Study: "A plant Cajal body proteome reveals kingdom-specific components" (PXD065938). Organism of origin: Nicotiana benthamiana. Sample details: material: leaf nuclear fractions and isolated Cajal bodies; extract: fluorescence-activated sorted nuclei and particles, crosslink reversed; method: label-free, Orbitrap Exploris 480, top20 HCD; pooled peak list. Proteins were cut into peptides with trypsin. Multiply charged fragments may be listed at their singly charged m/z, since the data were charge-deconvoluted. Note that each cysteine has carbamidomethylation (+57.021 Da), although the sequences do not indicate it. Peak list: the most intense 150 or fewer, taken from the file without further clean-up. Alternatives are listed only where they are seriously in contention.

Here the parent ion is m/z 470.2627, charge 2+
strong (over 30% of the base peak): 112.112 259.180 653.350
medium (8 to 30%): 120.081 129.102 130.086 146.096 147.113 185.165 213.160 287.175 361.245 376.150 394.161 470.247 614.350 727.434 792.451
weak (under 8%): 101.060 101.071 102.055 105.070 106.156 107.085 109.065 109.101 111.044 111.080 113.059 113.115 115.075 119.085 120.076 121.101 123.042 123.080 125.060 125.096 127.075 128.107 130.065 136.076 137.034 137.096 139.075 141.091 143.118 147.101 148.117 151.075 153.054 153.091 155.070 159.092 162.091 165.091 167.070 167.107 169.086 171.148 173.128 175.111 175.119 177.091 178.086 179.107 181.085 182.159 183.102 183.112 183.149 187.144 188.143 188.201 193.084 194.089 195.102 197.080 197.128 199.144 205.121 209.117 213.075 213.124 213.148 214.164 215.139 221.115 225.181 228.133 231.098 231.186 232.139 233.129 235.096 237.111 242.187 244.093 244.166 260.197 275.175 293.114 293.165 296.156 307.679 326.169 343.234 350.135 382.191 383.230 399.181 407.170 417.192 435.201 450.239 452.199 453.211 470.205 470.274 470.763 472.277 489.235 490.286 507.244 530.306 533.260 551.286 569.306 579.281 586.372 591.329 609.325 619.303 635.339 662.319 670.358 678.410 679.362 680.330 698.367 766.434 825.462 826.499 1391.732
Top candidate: [+26.0157]-FLYETLK (prob. 0.80) / something else (prob. 0.20)
Observed mass: 938.511 Da
Peaks accounted for:
m/z 102.055: imm(E)
m/z 120.081: imm(F)
m/z 129.102: y1-H2O
m/z 130.086: y1-NH3
m/z 136.076: imm(Y)
m/z 146.096: a1
m/z 147.101: a1 13C
m/z 147.113: y1
m/z 148.117: y1 13C
m/z 187.144: internal TL-CO
m/z 197.128: internal TL-H2O
m/z 215.139: internal TL
m/z 231.098: internal ET
m/z 242.187: y2-H2O
m/z 259.180: a2
m/z 260.197: y2
m/z 287.175: b2
m/z 293.114: internal YE
m/z 343.234: y3-H2O
m/z 361.245: y3
m/z 376.150: internal YET-H2O
m/z 394.161: internal YET
m/z 450.239: b3
m/z 472.277: y4-H2O
m/z 490.286: y4
m/z 507.244: internal LYET
m/z 551.286: a4
m/z 579.281: b4
m/z 635.339: y5-H2O
m/z 653.350: y5
m/z 662.319: b5-H2O
m/z 680.330: b5
m/z 766.434: y6